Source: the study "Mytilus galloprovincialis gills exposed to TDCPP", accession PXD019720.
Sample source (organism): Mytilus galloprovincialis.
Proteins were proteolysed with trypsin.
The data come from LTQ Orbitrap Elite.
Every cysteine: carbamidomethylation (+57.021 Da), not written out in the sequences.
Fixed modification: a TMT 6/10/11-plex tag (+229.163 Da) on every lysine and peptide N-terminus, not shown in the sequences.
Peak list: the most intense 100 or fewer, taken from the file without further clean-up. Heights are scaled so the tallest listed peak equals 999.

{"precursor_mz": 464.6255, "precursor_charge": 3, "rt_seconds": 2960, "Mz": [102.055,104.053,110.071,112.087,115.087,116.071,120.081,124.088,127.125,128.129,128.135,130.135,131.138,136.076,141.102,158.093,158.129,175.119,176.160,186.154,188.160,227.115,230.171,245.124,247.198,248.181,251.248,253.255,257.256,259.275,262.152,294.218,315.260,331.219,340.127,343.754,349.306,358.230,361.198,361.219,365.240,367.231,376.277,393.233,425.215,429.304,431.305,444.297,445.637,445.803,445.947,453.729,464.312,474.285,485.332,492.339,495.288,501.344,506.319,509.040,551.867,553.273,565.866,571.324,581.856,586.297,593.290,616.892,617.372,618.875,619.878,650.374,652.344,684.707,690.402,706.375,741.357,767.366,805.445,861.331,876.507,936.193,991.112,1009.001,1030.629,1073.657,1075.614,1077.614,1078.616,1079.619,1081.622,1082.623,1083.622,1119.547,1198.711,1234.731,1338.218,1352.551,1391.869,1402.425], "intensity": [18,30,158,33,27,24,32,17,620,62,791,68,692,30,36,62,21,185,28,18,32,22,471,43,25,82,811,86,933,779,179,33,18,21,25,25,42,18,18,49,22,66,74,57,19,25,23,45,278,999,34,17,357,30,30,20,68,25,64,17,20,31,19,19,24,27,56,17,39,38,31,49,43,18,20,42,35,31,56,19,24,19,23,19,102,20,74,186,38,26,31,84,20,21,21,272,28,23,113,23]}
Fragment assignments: y1 +R (175.119), y2 +S (262.152), y5 +TTE (593.290), y6 +L (706.375), y7 +V (805.445), b1²⁺ +K (294.218), b2²⁺ +V (343.754), b5²⁺ +LTT (501.344), b6²⁺ +E (565.866), y1-NH3 (158.093), y2-NH3 (245.124), b5-H2O²⁺ (492.339), prec (1391.869), immonium E (102.055), immonium R-NH3 (112.087), intact tag (230.171), tag reporter (127.125), tag reporter (128.129), tag reporter (128.135), tag reporter (130.135), tag reporter (131.138)
First choice: KVLTTESR
How sure: fairly confident, 90%
Molecular formula: C55[13C]8H112N14[15N]2O18; Precursor error: -0.2 ppm; Matched intensity: 34%; Bonds covered: 6 of 7; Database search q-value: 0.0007; Precursor neutral mass: 1390.855 Da; Stretches of unproven order: none
Probable co-eluting peptide: HAGMDVQSYR (3+), giving y3 (425.215), b3 (495.288), y4 (553.273), y5 (652.344), b5 (741.357), y6 (767.366)